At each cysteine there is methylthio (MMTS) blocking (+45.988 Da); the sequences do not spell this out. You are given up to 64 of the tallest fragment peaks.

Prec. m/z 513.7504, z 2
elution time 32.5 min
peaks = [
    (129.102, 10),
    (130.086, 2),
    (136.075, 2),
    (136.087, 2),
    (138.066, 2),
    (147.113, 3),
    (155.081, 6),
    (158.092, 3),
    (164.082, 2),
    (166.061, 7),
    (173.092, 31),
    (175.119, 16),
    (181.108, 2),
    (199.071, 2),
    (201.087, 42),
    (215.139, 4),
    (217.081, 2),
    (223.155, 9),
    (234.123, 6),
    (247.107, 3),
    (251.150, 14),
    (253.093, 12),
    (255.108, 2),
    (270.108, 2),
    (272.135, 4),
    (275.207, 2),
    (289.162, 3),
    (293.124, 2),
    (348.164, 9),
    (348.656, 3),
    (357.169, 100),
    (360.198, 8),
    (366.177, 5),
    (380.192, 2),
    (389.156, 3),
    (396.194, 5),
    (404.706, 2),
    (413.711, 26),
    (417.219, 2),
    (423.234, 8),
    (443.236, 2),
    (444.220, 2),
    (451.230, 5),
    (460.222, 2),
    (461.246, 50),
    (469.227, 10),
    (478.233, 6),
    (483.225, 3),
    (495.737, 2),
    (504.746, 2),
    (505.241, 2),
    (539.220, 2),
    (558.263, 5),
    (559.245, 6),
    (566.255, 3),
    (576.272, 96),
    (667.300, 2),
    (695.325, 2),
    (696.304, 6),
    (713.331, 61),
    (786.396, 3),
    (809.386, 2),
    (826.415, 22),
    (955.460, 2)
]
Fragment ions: 175.119 y1; 289.162 y2; 360.198 y3; 461.246 y4; 576.272 y5; 713.331 y6; 357.169 y6 2+; 826.415 y7; 413.711 y7 2+; 955.460 y8; 478.233 y8 2+; 201.087 b2; 451.230 b4; 566.255 b5; 667.300 b6; 158.092 y1-NH3; 272.135 y2-NH3; 443.236 y4-H2O; 444.220 y4-NH3; 558.263 y5-H2O; 559.245 y5-NH3; 695.325 y6-H2O; 696.304 y6-NH3; 348.164 y6-H2O 2+; 348.656 y6-NH3 2+; 809.386 y7-NH3; 404.706 y7-H2O 2+; 469.227 y8-H2O 2+; 173.092 a2; 423.234 a4; 504.746 precursor-H2O 2+; 505.241 precursor-NH3 2+; 199.071 int DT-H2O; 217.081 int DT; 223.155 int LH-CO; 251.150 int LH; 253.093 int HD; 366.177 int LHD; 380.192 int ELH
Best hit: AELHDTANR [confident]
Precursor error: -2.7 ppm | Bond coverage: 8 of 8 | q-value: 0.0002 | Protein match: Uncharacterized protein (AXG93_399s1250, A0A176WL04) | Cleavage: one end was not made by the enzyme | Order not fixed by the main ion series: none

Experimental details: The origin of the sample is Marchantia polymorpha. Protein cleavage by trypsin. Recorded with HCD fragmentation (instrument: Orbitrap Exploris 480).